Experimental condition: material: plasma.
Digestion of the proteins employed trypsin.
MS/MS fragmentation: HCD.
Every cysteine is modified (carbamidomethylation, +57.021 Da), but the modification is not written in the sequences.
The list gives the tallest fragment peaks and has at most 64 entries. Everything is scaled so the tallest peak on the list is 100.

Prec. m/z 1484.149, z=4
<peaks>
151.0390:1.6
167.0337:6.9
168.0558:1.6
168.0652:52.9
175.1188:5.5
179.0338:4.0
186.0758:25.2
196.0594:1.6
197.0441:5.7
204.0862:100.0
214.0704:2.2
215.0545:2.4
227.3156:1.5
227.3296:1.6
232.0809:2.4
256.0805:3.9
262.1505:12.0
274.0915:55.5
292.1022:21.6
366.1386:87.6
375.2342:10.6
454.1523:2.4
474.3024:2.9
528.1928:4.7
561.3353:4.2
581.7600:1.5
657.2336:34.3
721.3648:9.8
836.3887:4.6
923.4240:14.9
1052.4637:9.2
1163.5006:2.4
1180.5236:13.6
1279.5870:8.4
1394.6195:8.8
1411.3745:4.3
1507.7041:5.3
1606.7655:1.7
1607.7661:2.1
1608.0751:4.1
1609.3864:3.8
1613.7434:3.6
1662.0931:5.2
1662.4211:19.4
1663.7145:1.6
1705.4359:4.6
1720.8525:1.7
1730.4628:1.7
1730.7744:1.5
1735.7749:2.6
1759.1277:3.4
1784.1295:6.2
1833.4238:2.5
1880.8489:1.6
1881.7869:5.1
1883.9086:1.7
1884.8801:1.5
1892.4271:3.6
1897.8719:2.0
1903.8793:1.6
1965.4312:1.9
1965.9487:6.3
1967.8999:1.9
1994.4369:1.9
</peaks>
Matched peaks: 168.0652 [HexNAc-2H2O]; 175.1188 [y1]; 186.0758 [HexNAc-H2O]; 204.0862 [HexNAc]; 262.1505 [y2]; 274.0915 [NeuAc-H2O]; 292.1022 [NeuAc]; 366.1386 [HexHexNAc]; 375.2342 [y3]; 474.3024 [y4]; 528.1928 [Hex2HexNAc]; 561.3353 [y5]; 581.7600 [y10-H2O 2+]; 657.2336 [HexHexNAcNeuAc]; 721.3648 [y6]; 836.3887 [y7]; 923.4240 [y8]; 1052.4637 [y9]; 1163.5006 [y10-NH3]; 1180.5236 [y10]; 1279.5870 [y11]; 1394.6195 [y12]; 1507.7041 [y13]; 1606.7655 [y14]; 1607.7661 [y14 isotope]; 1892.4271 [Y1 2+]; 1965.4312 [Y1+Fuc 2+]; 1965.9487 [Y1+Fuc 2+ isotope]
Putative IDs:
1. IADAHLDRVEN[Glycan:HexNAc4Hex5Fuc1NeuAc2]TTVYYLVLDVQESDCSVLSR picked at isotope +2 (prob. 90%)
Chemical formula: C244H392N48O119S
Monoisotopic mass: 5930.5819 Da
Explained intensity: 81%
Order not shown by the fragments: I1-L17